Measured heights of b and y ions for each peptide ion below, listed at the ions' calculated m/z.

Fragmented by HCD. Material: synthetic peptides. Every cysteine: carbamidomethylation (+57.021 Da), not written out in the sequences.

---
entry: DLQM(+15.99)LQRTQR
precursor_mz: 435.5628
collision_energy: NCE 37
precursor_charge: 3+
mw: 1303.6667
moz: [175.119, 401.238, 404.225, 538.785, 344.696, 474.756, 229.118, 303.178, 280.667, 357.177]
intensity: [10000, 8848, 5000, 4231, 3462, 3076, 2693, 1923, 1538, 385]
label: ["y1", "y6^2", "y3", "y8^2", "y5^2", "y7^2", "b2", "y2", "y4^2", "b3"]

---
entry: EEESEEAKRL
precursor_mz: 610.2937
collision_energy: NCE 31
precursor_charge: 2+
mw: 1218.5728
moz: [832.452, 544.746, 961.495, 616.378, 481.251, 259.092, 416.730, 487.335, 745.420, 288.203, 545.772, 416.298]
intensity: [10000, 9199, 7500, 6802, 6602, 6099, 5000, 3899, 3401, 3201, 3101, 2400]
label: ["y7", "b9^2", "y8", "y5", "y8^2", "b2", "y7^2", "y4", "y6", "y2", "y9^2", "y3"]

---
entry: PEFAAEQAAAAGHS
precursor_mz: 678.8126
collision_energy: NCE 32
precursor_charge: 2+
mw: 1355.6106
moz: [227.103, 374.171, 912.417, 1130.522, 584.279, 983.454, 371.167, 513.242, 442.204, 841.380, 445.208, 243.109, 300.130, 516.245, 712.337, 645.288, 1259.565, 915.421, 773.346, 844.384, 626.291, 986.458, 1114.516]
intensity: [10000, 5098, 2900, 2700, 2400, 2400, 2300, 2300, 2200, 2200, 2100, 2000, 2000, 1200, 1100, 900, 800, 500, 400, 400, 200, 200, 200]
label: ["b2", "b3", "y10", "y12", "y7", "y11", "y4", "y6", "y5", "y9", "b4", "y2", "y3", "b5", "y8", "b6", "y13", "b9", "b7", "b8", "b13^2", "b10", "b12"]

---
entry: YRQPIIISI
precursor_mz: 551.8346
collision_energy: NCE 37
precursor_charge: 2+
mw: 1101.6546
moz: [771.451, 219.134, 658.367, 448.230, 132.102, 884.535, 320.172, 273.145, 329.687, 971.567, 545.283, 332.218, 386.229]
intensity: [10000, 7002, 6699, 3401, 3201, 1899, 1300, 700, 500, 400, 300, 200, 200]
label: ["b6", "y2", "b5", "b3", "y1", "b7", "b2", "b4^2", "b5^2", "b8", "b4", "y3", "b6^2"]

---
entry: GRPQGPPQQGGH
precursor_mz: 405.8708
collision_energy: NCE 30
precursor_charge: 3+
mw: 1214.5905
moz: [496.263, 623.290, 156.077, 297.161, 270.120, 248.635, 345.688, 360.675, 398.178, 214.130, 439.241, 526.237, 593.315, 312.148, 213.098, 311.183, 409.717, 720.342, 777.364, 818.427]
intensity: [10000, 5400, 1600, 1500, 1400, 1200, 1200, 1200, 1100, 900, 800, 800, 600, 500, 400, 300, 300, 300, 300, 200]
label: ["b5", "y6", "y1", "b6^2", "y3", "b5^2", "b7^2", "y7^2", "y4", "b2", "b4", "y5", "b6", "y6^2", "y2", "b3", "b8^2", "y7", "y8", "b8"]

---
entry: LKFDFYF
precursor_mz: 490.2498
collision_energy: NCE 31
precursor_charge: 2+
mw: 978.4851
moz: [166.086, 651.350, 329.150, 814.413, 504.282, 242.186, 866.408, 389.255, 252.644, 326.179]
intensity: [10000, 2100, 1500, 1400, 1000, 900, 700, 500, 100, 100]
label: ["y1", "b5", "y2", "b6", "b4", "b2", "y6", "b3", "b4^2", "b5^2"]

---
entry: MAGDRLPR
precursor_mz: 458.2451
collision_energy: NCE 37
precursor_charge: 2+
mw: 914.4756
moz: [271.182, 175.119, 272.172, 385.256, 531.234, 203.085, 392.725, 357.206, 328.696, 644.318, 741.371, 541.357, 713.405, 260.106, 656.384, 375.133, 784.442]
intensity: [10000, 6201, 3999, 3101, 2800, 2600, 2200, 1000, 700, 700, 700, 500, 500, 400, 400, 300, 300]
label: ["y4^2", "y1", "y2", "y3", "b5", "b2", "y7^2", "y6^2", "y5^2", "b6", "b7", "y4", "y6", "b3", "y5", "b4", "y7"]

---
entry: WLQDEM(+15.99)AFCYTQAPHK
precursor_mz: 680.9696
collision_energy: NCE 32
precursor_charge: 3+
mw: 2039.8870
moz: [381.224, 1004.462, 681.368, 844.431, 452.262, 1151.530, 284.172, 300.171, 890.371, 580.320, 1222.567, 147.113, 819.334, 672.299, 428.229, 502.735, 543.256, 191.116, 341.188, 422.719, 576.269, 871.369, 685.305, 1037.440]
intensity: [10000, 8701, 8301, 7402, 3301, 3301, 2400, 2300, 1801, 1700, 1600, 1400, 1400, 1000, 700, 700, 600, 500, 500, 300, 300, 300, 200, 200]
label: ["y3", "y8", "y6", "y7", "y4", "y9", "y2", "b2", "b7", "y5", "y10", "y1", "b6", "b5", "b3", "y8^2", "b4", "y3^2", "y6^2", "y7^2", "y9^2", "y14^2", "y11^2", "b8"]

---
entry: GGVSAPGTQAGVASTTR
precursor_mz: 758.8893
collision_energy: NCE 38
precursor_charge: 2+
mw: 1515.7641
moz: [1145.591, 762.410, 691.373, 1048.538, 535.283, 573.299, 890.469, 991.517, 464.246, 301.151, 175.119, 214.119, 634.352, 1216.628, 372.188, 1303.660, 276.167, 377.214]
intensity: [10000, 3201, 3101, 2000, 1801, 1700, 1600, 1000, 800, 700, 600, 600, 500, 500, 400, 400, 300, 300]
label: ["y12", "y8", "y7", "y11", "y5", "y12^2", "y9", "y10", "y4", "b4", "y1", "b3", "y6", "y13", "b5", "y14", "y2", "y3"]